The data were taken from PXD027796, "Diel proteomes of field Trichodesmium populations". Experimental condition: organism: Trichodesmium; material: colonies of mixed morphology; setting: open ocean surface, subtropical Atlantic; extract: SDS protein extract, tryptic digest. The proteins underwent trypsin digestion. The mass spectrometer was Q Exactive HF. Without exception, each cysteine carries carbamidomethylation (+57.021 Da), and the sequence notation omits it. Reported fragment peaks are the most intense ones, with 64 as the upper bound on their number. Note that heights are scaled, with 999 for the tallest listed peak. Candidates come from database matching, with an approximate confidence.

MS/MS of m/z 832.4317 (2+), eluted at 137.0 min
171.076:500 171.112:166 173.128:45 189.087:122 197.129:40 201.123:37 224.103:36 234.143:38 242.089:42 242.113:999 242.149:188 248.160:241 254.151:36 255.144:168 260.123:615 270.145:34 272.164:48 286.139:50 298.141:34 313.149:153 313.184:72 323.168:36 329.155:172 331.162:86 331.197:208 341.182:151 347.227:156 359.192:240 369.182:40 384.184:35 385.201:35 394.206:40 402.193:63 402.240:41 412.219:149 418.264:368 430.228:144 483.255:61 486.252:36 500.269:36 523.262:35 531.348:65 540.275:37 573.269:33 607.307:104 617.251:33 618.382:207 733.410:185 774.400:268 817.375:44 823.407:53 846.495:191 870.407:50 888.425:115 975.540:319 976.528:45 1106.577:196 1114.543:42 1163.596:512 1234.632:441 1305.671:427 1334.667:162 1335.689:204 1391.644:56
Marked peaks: 248.160 = y2, 347.227 = y3, 418.264 = y4, 531.348 = y5, 618.382 = y6, 733.410 = y7, 846.495 = y8, 975.540 = y9, 1106.577 = y10, 1163.596 = y11, 1234.632 = y12, 1305.671 = y13, 189.087 = b2, 260.123 = b3, 359.192 = b4, 430.228 = b5, 171.076 = b2-H2O, 242.113 = b3-H2O, 341.182 = b4-H2O, 412.219 = b5-H2O, 483.255 = b6-H2O, 540.275 = b7-H2O, 331.197 = a4, 171.112 = internal-AV, 173.128 = internal-SI-CO, 201.123 = internal-SI, 242.149 = internal-AVA, 313.184 = internal-AVAA
Sequence: STAVAAGMELDSIAVTK (confident)
PTMs: none
Monoisotopic mass: 1662.8498 Da
Mass error: -0.6 ppm
Bond coverage: 14 of 16
Measured neutral mass: 1662.849 Da
Specificity: one end was not made by the enzyme
Order not fixed by the main ion series: S1-T2, T16-K17